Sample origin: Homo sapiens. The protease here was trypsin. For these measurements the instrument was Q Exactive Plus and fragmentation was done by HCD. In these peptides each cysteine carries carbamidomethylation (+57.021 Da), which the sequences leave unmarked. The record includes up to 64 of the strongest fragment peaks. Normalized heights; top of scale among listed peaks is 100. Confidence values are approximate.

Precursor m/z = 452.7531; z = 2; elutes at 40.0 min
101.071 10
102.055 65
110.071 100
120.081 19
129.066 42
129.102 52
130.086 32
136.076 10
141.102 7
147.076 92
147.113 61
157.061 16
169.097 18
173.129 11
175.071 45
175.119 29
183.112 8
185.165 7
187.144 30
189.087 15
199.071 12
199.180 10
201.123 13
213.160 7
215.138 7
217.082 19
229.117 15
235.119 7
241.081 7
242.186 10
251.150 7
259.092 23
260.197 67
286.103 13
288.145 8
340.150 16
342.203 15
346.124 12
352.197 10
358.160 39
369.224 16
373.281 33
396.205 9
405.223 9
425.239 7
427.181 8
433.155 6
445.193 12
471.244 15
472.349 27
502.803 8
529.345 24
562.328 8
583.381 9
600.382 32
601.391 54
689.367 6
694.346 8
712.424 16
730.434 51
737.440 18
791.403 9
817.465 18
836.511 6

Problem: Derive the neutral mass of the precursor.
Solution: 903.492 Da, the result of (m/z minus 1.00728) times 2.

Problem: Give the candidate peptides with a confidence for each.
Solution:
1) SSEEVILK (firm)

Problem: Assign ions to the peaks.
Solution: y1 = 147.113, y2 = 260.197, y3 = 373.281, y4 = 472.349, y5 = 601.391, y6 = 730.434, y7 = 817.465, b2 = 175.071, b4 = 433.155, y1-H2O = 129.102, y1-NH3 = 130.086, y2-H2O = 242.186, y5-H2O = 583.381, y6-H2O = 712.424, b2-H2O = 157.061, b3-H2O = 286.103, a2 = 147.076, internal EEV-H2O = 340.150, internal EVI = 342.203, internal SEE = 346.124, internal EEV = 358.160, internal SEEV = 445.193, internal EEVI = 471.244, immonium E = 102.055

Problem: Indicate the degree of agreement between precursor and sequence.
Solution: Computed m/z 452.7529, giving +0.4 ppm error.

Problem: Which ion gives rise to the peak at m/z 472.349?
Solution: The peak at m/z 472.349 belongs to y4, i.e. the last 4 residues (VILK), charge 1+.

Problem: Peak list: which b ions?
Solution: b2 and b4.